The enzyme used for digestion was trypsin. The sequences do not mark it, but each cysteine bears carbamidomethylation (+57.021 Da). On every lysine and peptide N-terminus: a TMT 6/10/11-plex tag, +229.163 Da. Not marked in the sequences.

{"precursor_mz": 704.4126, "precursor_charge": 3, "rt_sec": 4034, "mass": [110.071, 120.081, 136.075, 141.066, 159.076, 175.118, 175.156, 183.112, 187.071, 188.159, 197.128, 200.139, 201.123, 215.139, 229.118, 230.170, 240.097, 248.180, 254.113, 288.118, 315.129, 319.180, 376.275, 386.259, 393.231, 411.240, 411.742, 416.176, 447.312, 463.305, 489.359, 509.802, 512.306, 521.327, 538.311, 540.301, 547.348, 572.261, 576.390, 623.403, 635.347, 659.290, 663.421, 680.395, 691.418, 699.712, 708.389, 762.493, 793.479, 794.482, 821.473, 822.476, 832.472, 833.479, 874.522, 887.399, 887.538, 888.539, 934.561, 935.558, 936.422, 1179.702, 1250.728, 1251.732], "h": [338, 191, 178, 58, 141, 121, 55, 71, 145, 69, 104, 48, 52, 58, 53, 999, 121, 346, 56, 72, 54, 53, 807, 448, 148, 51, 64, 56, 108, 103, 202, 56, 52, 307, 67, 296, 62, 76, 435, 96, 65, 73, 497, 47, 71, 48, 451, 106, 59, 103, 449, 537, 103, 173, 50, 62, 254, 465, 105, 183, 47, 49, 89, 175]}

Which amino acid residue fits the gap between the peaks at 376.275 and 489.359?
The spacing comes out at 113.084. That corresponds to leucine or isoleucine (L/I), residue mass 113.084.

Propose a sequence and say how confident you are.
YFPALLTGEQVSSLK - 0.99

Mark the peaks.
120.081 = immonium F, 136.075 = immonium Y, 230.170 = cleaved tag, 288.118 = int. TGE, 315.129 = int. GEQ, 376.275 = y1+, 393.231 = b1+, 416.176 = int. TGEQ, 489.359 = y2+, 512.306 = a2+, 540.301 = b2+, 576.390 = y3+, 663.421 = y4+, 680.395 = a4+, 708.389 = b4+, 762.493 = y5+, 793.479 = a5+, 821.473 = b5+, 934.561 = b6+

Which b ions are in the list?
b1, b2, b4, b5 and b6.

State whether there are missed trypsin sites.
No missed sites.